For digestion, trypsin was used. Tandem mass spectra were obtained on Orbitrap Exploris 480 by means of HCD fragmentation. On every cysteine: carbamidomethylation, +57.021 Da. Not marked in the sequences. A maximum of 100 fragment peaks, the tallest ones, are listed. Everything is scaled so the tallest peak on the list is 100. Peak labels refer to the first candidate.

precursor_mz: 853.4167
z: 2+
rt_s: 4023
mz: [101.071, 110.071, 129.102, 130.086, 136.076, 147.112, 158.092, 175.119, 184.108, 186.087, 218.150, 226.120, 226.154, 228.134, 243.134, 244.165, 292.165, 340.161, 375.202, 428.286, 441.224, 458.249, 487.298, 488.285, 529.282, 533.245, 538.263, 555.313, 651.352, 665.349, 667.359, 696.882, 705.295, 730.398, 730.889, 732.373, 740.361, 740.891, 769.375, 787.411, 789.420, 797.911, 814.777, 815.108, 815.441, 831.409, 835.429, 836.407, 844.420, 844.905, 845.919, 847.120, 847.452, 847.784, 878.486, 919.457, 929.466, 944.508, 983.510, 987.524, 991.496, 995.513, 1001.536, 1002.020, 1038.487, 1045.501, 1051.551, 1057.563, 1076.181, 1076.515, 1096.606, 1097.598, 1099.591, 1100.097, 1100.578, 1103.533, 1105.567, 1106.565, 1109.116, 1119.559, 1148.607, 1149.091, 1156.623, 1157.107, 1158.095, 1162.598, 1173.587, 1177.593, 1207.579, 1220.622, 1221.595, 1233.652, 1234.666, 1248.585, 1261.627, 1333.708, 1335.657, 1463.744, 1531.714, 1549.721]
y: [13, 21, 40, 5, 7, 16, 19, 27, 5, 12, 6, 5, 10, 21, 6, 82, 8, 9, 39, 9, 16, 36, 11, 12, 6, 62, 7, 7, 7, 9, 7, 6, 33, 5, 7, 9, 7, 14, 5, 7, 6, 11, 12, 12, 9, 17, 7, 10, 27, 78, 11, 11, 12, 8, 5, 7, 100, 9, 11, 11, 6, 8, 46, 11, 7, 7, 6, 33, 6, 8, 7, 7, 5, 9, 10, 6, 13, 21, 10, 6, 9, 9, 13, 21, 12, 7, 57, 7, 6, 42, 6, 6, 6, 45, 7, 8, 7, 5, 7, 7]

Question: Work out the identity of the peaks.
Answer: 158.092: y1-NH3, 175.119: y1, 441.224: y3-NH3, 458.249: y3, 533.245: b4, 705.295: b6, 787.411: y6, 844.420: p-H2O^2, 844.905: p-NH3^2, 1001.536: y8, 1173.587: y10, 1248.585: b11, 1531.714: b13, 1549.721: y13

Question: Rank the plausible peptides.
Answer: RFNDGDTITVEPWR
Posterior probability: 0.99
Alternative assignments: none
Likely interfering peptide: NPQGGIVKQEASIHISNLNPVDPK [z=3] - 147.112: y1, 244.165: y2, 340.161: b3, 555.313: y5, 983.510: y9, 1051.551: b10, 1233.652: y11